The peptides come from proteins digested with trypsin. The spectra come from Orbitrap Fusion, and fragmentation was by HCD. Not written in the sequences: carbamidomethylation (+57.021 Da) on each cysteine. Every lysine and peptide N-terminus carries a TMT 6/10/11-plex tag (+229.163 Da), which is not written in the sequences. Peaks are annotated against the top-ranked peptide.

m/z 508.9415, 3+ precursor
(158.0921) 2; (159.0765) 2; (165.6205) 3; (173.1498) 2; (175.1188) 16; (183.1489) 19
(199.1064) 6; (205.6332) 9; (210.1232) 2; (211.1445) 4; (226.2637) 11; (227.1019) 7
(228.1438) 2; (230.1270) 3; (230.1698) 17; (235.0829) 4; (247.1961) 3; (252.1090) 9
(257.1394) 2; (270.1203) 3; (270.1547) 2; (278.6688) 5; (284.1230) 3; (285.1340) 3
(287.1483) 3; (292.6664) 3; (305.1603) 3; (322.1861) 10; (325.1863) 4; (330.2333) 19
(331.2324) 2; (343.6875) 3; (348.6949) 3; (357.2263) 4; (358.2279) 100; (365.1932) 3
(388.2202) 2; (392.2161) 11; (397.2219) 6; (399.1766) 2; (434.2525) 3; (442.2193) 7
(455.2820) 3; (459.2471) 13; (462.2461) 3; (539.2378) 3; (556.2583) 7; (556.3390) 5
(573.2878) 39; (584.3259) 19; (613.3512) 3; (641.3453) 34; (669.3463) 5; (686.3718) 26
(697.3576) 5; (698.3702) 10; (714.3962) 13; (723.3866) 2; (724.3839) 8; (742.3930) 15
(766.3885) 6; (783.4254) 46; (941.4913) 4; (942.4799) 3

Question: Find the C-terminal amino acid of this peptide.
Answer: Arginine, symbol R.

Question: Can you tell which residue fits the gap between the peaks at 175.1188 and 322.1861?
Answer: Between the peaks lies a gap of 147.0673, matching phenylalanine (F), for which the residue mass is 147.0684.

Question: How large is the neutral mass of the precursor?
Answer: The expression (m/z − 1.00728) × 3 evaluates to 1523.803 Da.

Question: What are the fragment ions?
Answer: 158.0921 y1-NH3, 159.0765 GT internal, 175.1188 y1, 183.1489 PL-CO internal, 199.1064 TP internal, 211.1445 PL internal, 227.1019 PE internal, 230.1270 y3^2, 230.1698 cleaved tag, 252.1090 NH internal, 257.1394 HF-CO internal, 284.1230 PEG internal, 285.1340 HF internal, 287.1483 y4^2, 305.1603 y2-NH3, 322.1861 y2, 325.1863 PLN internal, 330.2333 a1, 343.6875 y5^2, 358.2279 b1, 365.1932 LNH internal, 392.2161 y6^2, 399.1766 NHF internal, 442.2193 y3-NH3, 455.2820 b2, 459.2471 y3, 462.2461 y8-H2O^2, 556.2583 y4-NH3, 573.2878 y4, 584.3259 b3, 613.3512 a4, 641.3453 b4, 669.3463 y5-NH3, 686.3718 y5, 714.3962 a5, 724.3839 b5-H2O, 742.3930 b5, 783.4254 y6, 941.4913 y8

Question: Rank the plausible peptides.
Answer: QPEGTPLNHFR, very high, 99%

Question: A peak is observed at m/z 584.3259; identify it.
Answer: m/z 584.3259 is due to b3, that is, the first 3 residues (QPE), charge 1+.

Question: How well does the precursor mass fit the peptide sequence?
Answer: The theoretical m/z is 508.9422, which gives an error of -1.4 ppm.